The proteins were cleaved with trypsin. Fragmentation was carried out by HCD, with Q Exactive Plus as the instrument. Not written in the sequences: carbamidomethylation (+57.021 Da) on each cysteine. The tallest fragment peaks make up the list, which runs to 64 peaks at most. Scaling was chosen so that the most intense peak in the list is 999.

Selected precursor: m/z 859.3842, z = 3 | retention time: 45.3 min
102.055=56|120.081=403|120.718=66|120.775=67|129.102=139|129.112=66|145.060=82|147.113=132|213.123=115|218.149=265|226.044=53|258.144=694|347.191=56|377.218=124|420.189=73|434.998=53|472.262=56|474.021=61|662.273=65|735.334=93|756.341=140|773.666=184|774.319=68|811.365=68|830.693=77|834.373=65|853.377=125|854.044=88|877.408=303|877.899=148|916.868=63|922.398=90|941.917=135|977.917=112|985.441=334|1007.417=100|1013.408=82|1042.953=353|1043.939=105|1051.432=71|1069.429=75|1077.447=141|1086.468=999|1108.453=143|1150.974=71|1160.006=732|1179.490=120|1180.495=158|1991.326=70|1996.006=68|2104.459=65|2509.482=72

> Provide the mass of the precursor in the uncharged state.
The calculation (m/z − 1.00728) × 3 returns 2575.131 Da.

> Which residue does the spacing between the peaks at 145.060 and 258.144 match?
The gap is 113.084, which matches leucine or isoleucine (L/I), residue mass 113.084.

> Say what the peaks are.
147.113 → y1 +K
218.149 → y2 +A
347.191 → y3 +E
1007.417 → y9
1108.453 → y10 +T
1179.490 → y11 +A
877.408 → y16 2+
941.917 → y17 2+ +E
985.441 → y18 2+ +S
1042.953 → y19 2+ +D
1086.468 → y20 2+ +S
1160.006 → y21 2+ +F
773.666 → y21 3+
811.365 → y22 3+ +L
145.060 → b2 +SG
258.144 → b3 +L
129.102 → y1-H2O
1077.447 → y20-H2O 2+
977.917 → b19-NH3 2+
853.377 → prec-H2O 3+
102.055 → imm(E)
120.081 → imm(F)
129.112 → imm(R)
1180.495 → y11 iso1

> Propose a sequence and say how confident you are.
1. SGLFSDSESRPPHATSGEEEEEAK [99%]